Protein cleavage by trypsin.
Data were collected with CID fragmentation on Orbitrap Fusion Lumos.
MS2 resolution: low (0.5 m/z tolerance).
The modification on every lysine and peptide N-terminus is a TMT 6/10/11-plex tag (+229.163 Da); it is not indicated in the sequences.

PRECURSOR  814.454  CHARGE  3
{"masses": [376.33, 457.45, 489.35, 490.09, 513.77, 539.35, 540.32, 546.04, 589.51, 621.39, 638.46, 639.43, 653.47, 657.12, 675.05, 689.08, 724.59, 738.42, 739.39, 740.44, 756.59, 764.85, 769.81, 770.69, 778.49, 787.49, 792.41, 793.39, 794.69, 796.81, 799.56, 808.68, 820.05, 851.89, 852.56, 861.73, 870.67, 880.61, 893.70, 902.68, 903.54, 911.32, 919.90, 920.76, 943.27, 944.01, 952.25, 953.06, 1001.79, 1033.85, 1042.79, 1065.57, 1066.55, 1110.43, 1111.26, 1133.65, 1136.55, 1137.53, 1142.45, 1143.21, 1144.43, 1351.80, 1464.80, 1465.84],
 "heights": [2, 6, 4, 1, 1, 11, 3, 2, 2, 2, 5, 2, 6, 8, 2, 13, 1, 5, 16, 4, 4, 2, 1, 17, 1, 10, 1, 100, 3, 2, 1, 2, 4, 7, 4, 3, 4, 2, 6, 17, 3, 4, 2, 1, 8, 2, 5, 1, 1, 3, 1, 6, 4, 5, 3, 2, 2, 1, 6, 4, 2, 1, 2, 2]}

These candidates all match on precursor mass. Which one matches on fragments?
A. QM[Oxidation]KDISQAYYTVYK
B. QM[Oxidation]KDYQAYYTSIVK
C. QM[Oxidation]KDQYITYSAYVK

QM[Oxidation]KDISQAYYTVYK (A). How many b and y ions does each candidate match? 19 for A, 6 for B and 8 for C.

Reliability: very strong, 99%
What each peak is: y1 at 376.33, b4^2+ at 489.35, y2 at 539.35, y2 isotope at 540.32, y3 at 638.46, y3 isotope at 639.43, b7^2+ at 653.47, b8^2+ at 689.08, y4 at 739.39, y4 isotope at 740.44, b9^2+ at 770.69, b10^2+ at 851.89, b11^2+ at 902.68, b12-H2O^2+ at 943.27, b12^2+ at 952.25, y6 at 1065.57, y6 isotope at 1066.55, y7 at 1136.55, y7 isotope at 1137.53, y10 at 1464.80, y10 isotope at 1465.84